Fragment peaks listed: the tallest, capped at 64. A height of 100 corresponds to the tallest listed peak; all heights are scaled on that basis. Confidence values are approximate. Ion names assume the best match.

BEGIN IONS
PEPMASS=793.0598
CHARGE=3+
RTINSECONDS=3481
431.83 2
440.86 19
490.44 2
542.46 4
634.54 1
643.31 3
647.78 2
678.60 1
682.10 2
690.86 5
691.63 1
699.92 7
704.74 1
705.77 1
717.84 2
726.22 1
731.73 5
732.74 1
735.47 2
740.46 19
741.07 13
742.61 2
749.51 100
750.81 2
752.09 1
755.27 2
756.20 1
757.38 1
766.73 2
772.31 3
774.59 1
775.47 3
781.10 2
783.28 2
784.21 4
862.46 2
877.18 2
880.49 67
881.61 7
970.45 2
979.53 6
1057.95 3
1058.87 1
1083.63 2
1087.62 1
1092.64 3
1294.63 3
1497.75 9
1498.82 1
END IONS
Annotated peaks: 440.86 -> y8^2; 542.46 -> b9^2; 647.78 -> y12^2; 690.86 -> b12-H2O^2; 699.92 -> b12^2; 740.46 -> b13-H2O^2; 741.07 -> b13-NH3^2; 749.51 -> b13^2; 783.28 -> y7; 862.46 -> y8-H2O; 877.18 -> b16^2; 880.49 -> y8; 881.61 -> y8 iso1; 970.45 -> b8; 979.53 -> y9; 1092.64 -> y10; 1294.63 -> y12; 1497.75 -> b13; 1498.82 -> b13 iso1
Sequence: HLQTYVNNLN[Deamidated]SLVPGTEYEGK, high, 95%
Modified residues: deamidation on N10
Elemental formula: C105H161N27O36
Monoisotopic mass: 2376.1598 Da
Precursor error: -0.9 ppm
Cleavages seen: 7 of 20
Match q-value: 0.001
Order taken from the database: H1-N8, N10-S11, G15-T16, E17-K21

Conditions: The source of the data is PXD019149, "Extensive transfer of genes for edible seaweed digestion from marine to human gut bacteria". The specimen is from Bacteroides thetaiotaomicron. Sample details: strain: 3731. Proteins were digested with trypsin. Instrument: LTQ Orbitrap Classic, CID. Fragment masses are of low resolution, good to about 0.5 m/z.